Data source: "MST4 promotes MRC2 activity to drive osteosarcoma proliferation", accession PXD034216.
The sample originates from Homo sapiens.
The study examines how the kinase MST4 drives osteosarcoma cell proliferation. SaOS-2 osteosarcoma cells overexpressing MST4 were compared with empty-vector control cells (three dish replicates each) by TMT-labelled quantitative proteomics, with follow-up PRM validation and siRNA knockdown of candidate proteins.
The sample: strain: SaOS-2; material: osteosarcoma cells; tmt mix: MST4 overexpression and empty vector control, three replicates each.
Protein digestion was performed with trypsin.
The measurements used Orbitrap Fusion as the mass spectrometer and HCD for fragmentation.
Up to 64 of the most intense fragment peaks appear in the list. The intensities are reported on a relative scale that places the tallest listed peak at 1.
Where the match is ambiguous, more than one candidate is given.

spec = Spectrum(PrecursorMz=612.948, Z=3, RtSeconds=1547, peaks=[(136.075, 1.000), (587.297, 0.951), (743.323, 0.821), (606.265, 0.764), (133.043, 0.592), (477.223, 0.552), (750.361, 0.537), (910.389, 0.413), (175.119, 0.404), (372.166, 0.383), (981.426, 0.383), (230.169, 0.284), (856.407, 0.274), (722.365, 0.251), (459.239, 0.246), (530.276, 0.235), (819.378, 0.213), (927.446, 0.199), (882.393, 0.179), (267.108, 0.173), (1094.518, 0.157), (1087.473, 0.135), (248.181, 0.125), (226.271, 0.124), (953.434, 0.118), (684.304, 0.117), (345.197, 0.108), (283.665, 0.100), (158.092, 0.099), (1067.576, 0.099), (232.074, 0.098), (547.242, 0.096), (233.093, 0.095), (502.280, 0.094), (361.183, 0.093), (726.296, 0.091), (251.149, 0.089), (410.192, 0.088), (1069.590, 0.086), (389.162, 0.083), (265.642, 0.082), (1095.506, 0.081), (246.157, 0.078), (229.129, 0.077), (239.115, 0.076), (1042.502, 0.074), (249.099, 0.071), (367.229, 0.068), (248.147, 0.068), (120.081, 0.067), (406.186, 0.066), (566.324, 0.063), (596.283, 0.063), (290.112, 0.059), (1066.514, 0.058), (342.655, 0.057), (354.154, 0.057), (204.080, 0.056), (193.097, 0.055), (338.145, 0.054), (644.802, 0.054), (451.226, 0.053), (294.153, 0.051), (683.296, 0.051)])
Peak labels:
| m/z | ion |
|---|---|
| 133.04 | Imm-C(cam) |
| 136.08 | Imm-Y |
| 158.09 | y1-NH3 |
| 175.12 | y1 |
| 204.08 | int. C(cam)A-CO |
| 229.13 | y2-NH3 |
| 230.17 | tag ion |
| 232.07 | int. C(cam)A |
| 239.12 | y4++ |
| 246.16 | y2 |
| 249.10 | int. HE-H2O |
| 251.15 | int. LH |
| 267.11 | int. HE |
| 338.15 | int. HEA |
| 345.20 | b1 |
| 372.17 | y6++ |
| 389.16 | y3-NH3 |
| 406.19 | y3 |
| 451.23 | int. ALHE |
| 459.24 | b2 |
| 477.22 | y4 |
| 502.28 | a3 |
| 530.28 | b3 |
| 587.30 | b4 |
| 606.27 | y5 |
| 722.37 | a5 |
| 726.30 | y6-NH3 |
| 743.32 | y6 |
| 750.36 | b5 |
| 856.41 | y7 |
| 882.39 | a6 |
| 910.39 | b6 |
| 927.45 | y8 |
| 953.43 | a7 |
| 981.43 | b7 |
| 1066.51 | a8 |
| 1087.47 | y9 |
| 1094.52 | b8 |
Proposed peptides:
1. (tmt)-DNAGYC(cam)ALHEAC(cam)AR, probability 99%
Modified residues: a TMT 6/10/11-plex tag on the N-terminus, carbamidomethylation on C6 and carbamidomethylation on C12 | Molecular formula: C72[13C]4H118N23[15N]O25S2 | Calculated monoisotopic mass: 1835.8246 Da | Share of listed intensity explained: 82% | Cleavages seen: 13 of 13 | From protein: BCL-6 corepressor (BCOR, Q6W2J9) | Measured neutral mass: 1835.822 Da